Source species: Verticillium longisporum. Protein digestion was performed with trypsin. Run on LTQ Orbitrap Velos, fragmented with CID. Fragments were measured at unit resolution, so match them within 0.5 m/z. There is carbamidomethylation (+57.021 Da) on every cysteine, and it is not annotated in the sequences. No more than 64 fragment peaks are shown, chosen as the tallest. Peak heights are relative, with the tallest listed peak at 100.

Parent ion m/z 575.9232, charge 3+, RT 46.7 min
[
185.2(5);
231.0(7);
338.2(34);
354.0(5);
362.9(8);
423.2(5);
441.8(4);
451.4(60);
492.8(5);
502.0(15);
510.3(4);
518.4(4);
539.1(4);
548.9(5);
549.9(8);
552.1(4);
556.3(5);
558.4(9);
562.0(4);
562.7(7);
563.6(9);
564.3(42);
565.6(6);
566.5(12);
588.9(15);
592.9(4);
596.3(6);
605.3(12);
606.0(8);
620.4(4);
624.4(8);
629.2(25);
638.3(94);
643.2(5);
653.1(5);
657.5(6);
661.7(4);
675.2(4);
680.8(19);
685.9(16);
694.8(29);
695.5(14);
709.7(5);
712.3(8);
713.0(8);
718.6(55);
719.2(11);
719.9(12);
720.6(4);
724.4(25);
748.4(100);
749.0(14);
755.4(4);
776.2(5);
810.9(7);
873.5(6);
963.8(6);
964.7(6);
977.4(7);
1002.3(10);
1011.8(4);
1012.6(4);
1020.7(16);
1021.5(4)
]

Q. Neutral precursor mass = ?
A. 1724.748 Da, where the mass equals 3 times (m/z − 1.00728).

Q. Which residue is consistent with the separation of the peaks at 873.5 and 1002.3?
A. Delta = 128.8; match: glutamate (E) (residue mass 129.0).

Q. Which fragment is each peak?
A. 338.2 = y2 +YR, 451.4 = y3 +I, 564.3 = y4 +L, 724.4 = y5 +C, 362.9 = y5 2+, 588.9 = y9 2+, 719.9 = y11 2+ +YV, 748.4 = y12 2+ +G, 231.0 = b2 +DD, 873.5 = b8, 1002.3 = b9 +E, 502.0 = b9 2+, 694.8 = b12 2+ +CLI, 776.2 = b13 2+ +Y, 685.9 = b12-H2O 2+, 629.2 = b11-H2O 2+ or y10-H2O 2+, 638.3 = y10 2+ or b11 2+

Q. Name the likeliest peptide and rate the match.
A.
  DDGYVHDAECLIYR | 99%